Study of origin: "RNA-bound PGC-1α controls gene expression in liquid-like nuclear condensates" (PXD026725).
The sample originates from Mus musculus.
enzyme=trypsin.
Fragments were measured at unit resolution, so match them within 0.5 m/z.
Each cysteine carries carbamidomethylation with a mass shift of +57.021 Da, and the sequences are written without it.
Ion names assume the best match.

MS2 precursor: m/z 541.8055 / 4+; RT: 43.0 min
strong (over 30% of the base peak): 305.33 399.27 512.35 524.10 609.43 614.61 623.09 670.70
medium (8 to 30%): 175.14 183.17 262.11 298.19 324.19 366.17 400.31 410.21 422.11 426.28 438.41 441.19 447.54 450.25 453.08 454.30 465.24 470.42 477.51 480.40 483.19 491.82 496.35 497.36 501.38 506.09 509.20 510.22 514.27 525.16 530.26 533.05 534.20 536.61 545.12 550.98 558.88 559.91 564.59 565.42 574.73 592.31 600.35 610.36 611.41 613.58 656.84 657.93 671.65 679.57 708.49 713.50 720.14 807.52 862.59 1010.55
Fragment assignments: [(175.14, "y1 +R"), (262.11, "y2 +S"), (399.27, "y3 +H"), (512.35, "y4 +L"), (609.43, "y5 +P"), (305.33, "y5^2"), (708.49, "y6 +V"), (807.52, "y7 +V"), (574.73, "y10^2 +QVL"), (514.27, "b5"), (623.09, "b12^2"), (496.35, "b5-H2O"), (670.70, "b13-H2O^2"), (679.57, "b13^2 or y19^3"), (610.36, "y5 isotope")]
Putative IDs:
1) QLGSKDGPPHQVLVVPLHSR	almost certain
Elemental formula: C96H158N30O27
Explained intensity: 32%
Species: Mus musculus